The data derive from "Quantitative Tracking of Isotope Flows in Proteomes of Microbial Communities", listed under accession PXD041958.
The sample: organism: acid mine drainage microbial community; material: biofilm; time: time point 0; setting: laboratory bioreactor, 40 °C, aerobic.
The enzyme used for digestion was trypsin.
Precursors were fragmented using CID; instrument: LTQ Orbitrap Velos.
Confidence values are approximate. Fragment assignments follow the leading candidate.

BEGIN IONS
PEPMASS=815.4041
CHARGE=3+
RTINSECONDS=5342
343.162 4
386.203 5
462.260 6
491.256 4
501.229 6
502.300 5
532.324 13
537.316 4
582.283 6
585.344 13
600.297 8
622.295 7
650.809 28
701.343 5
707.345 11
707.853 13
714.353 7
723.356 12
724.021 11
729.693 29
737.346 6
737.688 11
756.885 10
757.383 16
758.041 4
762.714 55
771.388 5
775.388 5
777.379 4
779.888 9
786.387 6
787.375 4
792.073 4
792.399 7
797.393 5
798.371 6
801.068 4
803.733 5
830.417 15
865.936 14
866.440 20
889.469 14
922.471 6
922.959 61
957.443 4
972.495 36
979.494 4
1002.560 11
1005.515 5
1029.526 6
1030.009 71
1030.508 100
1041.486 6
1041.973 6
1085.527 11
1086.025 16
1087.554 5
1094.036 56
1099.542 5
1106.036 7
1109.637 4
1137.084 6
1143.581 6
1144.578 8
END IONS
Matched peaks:
532.324 y4
622.295 y11++
650.809 y12++ +G
707.345 y13++ +I
756.885 y14++ +V
830.417 y15++ +F
865.936 y16++ +A
922.959 y17++ +N
972.495 y18++ +V
1030.009 y19++ +D
1094.036 y20++ +Q
729.693 y20+++
1143.581 y21++ +V
762.714 y21+++
386.203 b4
501.229 b5 +D
600.297 b6 +V
1085.527 y20-NH3++
582.283 b6-H2O
343.162 internal VQD
707.853 y13++ M+1
757.383 y14++ M+1
866.440 y16++ M+1
1030.508 y19++ M+1
1086.025 y20-NH3++ M+1
Top candidate: ASVQDVNAFVIGGHGDDMVPFIR (firm, 99%)
Chemical formula: C108H166N30O33S; Monoisotopic mass: 2443.1954 Da; Precursor error: -2.0 ppm; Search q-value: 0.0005